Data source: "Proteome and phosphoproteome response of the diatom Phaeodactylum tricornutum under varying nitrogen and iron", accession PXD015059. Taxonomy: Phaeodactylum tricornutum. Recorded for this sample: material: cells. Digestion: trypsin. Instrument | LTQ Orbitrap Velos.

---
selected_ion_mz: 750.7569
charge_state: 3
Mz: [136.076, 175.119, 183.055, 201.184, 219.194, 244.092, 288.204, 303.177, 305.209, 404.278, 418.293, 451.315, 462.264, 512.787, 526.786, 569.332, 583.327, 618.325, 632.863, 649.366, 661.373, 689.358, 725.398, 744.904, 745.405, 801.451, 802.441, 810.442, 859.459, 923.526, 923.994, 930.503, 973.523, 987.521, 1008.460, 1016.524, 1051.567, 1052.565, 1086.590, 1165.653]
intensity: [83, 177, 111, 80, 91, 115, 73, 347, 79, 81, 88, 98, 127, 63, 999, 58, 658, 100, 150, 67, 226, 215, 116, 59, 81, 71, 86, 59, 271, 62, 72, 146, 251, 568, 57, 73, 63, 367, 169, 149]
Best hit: no peptide assigned
Observed mass: 2249.249 Da